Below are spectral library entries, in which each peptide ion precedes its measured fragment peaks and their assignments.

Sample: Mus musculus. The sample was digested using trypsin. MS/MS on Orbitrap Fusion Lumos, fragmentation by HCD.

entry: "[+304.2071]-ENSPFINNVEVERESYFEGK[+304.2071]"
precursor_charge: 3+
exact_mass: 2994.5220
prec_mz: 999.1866
mz: [104.107, 110.071, 114.450, 120.081, 136.684, 173.569, 175.119, 178.166, 178.261, 218.468, 230.171, 232.177, 240.669, 245.129, 272.173, 305.215, 323.225, 339.418, 361.928, 388.287, 406.262, 418.298, 434.258, 440.737, 451.320, 465.811, 508.343, 543.490, 548.301, 548.375, 564.403, 607.340, 617.322, 635.330, 637.385, 643.700, 660.349, 714.378, 784.453, 805.539, 851.457, 877.492, 879.452, 947.515, 964.546, 992.532, 993.522, 1003.000, 1034.542, 1165.575, 1181.104, 1282.143, 1319.690, 1409.696, 1418.199, 1418.706, 1449.731, 1676.830, 1790.030]
h: [8, 6, 5, 9, 6, 6, 9, 8, 100, 5, 44, 30, 6, 8, 10, 40, 20, 7, 7, 10, 11, 10, 39, 7, 46, 7, 35, 7, 34, 12, 9, 28, 10, 56, 17, 7, 9, 8, 14, 8, 15, 9, 40, 7, 13, 11, 11, 10, 10, 8, 20, 12, 15, 12, 15, 70, 9, 11, 9]
label: [null, null, null, "imm. F", null, null, null, null, null, null, null, null, null, "internal PF", null, "intact tag", null, null, null, null, "a1+", null, "b1+", null, "y1+", null, "y2+", null, "b2+", null, null, "a3+", "b3-H2O+", "b3+", "y3+", null, "y8++", "b4-H2O+", "y4+", null, "a5+", null, "b5+", "y5+", "a6+", "b6+", null, null, "y6+", null, "y17++", null, "b9+", null, null, null, null, "b12+", null]
Posterior probability: 99%

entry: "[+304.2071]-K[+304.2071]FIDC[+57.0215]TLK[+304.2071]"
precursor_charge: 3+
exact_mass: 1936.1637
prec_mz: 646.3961
mz: [110.071, 120.081, 136.076, 173.150, 175.119, 178.257, 198.087, 230.171, 232.177, 305.215, 323.225, 355.264, 365.227, 369.262, 381.213, 388.288, 399.224, 409.724, 414.884, 418.298, 426.214, 442.796, 451.321, 480.777, 485.341, 499.340, 529.308, 530.813, 556.852, 564.406, 565.364, 637.370, 665.450, 666.409, 677.432, 687.392, 744.437, 817.489, 825.485, 840.546, 854.508, 855.011, 875.497, 882.015, 883.023, 889.024, 889.526, 890.529, 940.511, 955.576, 1112.698, 1131.637, 1132.645, 1134.652, 1135.653, 1136.661, 1200.666, 1616.900, 1617.906, 1620.920, 1621.936, 1622.924, 1623.929, 1628.933]
h: [14, 9, 9, 8, 9, 19, 8, 78, 22, 45, 46, 9, 11, 21, 13, 21, 11, 10, 8, 17, 8, 17, 100, 23, 11, 17, 8, 12, 38, 29, 16, 9, 15, 9, 9, 10, 11, 11, 39, 8, 10, 17, 19, 8, 9, 25, 56, 76, 19, 14, 10, 10, 32, 31, 33, 47, 14, 11, 26, 13, 14, 23, 31, 14]
label: [null, "imm. F", null, null, null, null, null, null, null, "intact tag", null, null, null, "b1++", null, null, null, null, null, null, null, "b2++", "y1+", null, null, "b3++", null, null, "b4++", "y2+", null, null, "y3+", null, null, "b6++", null, null, "y4+", null, null, null, null, null, null, null, null, null, "y5+", null, "b4+", null, null, null, null, null, "y7+", null, null, null, null, null, null, null]
Posterior probability: 99%